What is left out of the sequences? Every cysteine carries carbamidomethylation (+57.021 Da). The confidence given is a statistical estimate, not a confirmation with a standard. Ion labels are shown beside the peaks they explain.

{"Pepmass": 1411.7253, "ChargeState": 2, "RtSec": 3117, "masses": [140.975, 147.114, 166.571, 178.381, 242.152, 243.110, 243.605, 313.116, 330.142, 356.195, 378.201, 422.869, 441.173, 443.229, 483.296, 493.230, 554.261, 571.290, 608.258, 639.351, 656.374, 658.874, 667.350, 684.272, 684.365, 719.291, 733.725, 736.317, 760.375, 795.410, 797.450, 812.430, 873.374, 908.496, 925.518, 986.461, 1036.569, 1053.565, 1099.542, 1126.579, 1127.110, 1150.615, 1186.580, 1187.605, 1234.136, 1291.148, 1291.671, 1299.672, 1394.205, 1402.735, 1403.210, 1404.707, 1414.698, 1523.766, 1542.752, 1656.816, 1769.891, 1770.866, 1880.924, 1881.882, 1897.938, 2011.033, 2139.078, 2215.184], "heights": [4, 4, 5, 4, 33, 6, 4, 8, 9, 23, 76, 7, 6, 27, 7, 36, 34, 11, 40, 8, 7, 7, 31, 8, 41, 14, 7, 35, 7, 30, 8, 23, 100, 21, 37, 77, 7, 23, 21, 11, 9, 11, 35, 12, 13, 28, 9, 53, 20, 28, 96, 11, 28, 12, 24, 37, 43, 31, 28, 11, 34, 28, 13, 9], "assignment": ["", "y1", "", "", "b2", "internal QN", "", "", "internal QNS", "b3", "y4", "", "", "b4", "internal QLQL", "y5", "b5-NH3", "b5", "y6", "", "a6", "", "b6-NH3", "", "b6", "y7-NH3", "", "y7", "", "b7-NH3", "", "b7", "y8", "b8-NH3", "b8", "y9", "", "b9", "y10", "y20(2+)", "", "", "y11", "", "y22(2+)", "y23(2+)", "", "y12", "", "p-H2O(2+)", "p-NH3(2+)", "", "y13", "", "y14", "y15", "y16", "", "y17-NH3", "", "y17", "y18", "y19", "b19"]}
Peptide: IQNSQLQLQLNQDLSILHQDDGSSK
Confidence: 99%
PTMs: none
Chemical formula: C118H196N36O44
Monoisotopic mass: 2821.4206 Da
Backbone bonds with an ion: 21 of 24
Precursor neutral mass: 2821.436 Da
Order not fixed by the main ion series: I1-Q2, G22-S24

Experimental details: The sample originates from Homo sapiens. Peptides were produced with trypsin as the protease. The fragmentation method was HCD.